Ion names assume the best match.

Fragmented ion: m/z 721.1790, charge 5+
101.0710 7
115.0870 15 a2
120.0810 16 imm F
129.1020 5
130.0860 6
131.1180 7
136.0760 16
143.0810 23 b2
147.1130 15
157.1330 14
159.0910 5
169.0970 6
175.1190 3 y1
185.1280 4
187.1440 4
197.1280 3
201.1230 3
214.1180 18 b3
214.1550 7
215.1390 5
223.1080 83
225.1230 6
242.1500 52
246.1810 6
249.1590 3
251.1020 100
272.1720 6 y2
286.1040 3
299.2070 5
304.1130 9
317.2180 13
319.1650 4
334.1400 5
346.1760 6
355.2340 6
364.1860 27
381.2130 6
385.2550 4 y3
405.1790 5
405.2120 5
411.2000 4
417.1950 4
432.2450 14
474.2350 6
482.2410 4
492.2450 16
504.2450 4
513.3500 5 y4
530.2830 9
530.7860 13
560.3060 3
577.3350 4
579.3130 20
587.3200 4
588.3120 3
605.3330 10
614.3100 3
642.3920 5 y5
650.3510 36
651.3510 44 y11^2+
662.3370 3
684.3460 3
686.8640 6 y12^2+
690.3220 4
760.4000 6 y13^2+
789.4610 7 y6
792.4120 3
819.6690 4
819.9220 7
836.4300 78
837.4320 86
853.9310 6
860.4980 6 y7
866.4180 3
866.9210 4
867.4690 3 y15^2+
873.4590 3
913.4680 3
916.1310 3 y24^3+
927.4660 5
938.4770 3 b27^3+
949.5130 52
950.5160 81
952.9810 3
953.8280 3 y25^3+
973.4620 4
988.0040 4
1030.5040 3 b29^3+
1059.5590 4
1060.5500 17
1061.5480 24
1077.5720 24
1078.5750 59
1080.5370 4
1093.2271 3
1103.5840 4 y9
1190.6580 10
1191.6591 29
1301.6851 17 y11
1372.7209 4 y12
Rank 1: AAAITSDILETLGRDGHFTLFAPTNEAFEKLPR (near certain)
Chemical formula: C162H253N43O50; Explained intensity: 15%; Bonds covered: 16 of 32; Order taken from the database: I4-I8, E10-F18, T19-L20, P23-T24, N25-E26
Further peaks fit a co-eluting peptide: SYIQLWAFDAVK (2+, m/z 720.88): y1 147.1130, y2 246.1810, b2 251.1020, y3 317.2180, b3 364.1860, y4 432.2450, b4 492.2450, y5 579.3130, b5 605.3330, y6 650.3510, y7 836.4300, y8 949.5130, y9 1077.5720, y10 1190.6580

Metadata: Digestion protease: trypsin. MS instrument: Q Exactive HF-X.